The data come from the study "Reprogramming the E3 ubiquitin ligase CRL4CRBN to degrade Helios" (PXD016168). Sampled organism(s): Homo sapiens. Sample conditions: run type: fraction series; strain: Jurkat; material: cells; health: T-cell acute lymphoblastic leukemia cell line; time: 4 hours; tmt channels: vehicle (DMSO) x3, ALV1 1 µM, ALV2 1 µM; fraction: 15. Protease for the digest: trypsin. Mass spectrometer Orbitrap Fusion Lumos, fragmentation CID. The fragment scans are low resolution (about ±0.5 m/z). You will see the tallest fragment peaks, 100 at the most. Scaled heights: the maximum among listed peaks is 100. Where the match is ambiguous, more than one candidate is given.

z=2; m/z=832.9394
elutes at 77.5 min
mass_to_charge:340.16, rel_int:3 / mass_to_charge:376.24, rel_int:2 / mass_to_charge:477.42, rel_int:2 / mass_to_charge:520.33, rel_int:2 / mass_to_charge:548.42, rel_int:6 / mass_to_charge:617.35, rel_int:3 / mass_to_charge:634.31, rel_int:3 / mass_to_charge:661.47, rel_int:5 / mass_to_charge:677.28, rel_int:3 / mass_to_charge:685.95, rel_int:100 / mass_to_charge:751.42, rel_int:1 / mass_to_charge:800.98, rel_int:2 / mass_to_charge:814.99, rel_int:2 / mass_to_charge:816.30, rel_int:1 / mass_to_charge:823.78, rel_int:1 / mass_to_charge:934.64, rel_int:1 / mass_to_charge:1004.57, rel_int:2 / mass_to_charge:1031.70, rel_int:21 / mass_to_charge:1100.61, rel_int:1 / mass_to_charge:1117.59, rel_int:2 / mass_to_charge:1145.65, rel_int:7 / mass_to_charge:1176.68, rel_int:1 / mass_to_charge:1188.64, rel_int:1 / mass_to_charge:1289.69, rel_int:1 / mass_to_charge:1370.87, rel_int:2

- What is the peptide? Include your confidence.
  1. YMPQNPC[Carbamidomethyl]IIATK[TMT6plex] (99%)

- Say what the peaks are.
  {"y_1": 376.24, "y_2": 477.42, "b_4": 520.33, "y_3": 548.42, "b_5-NH3": 617.35, "b_5": 634.31, "y_4": 661.47, "y_10^2+": 685.95, "y_6": 934.64, "b_8": 1004.57, "y_7": 1031.70, "b_9-NH3": 1100.61, "b_9": 1117.59, "y_8": 1145.65, "b_10": 1188.64, "b_11": 1289.69, "y_10": 1370.87}

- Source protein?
  Histone-binding protein RBBP4 (RBBP4, Q09028), residues 132 to 143.

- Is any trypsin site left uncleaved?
  No site was missed.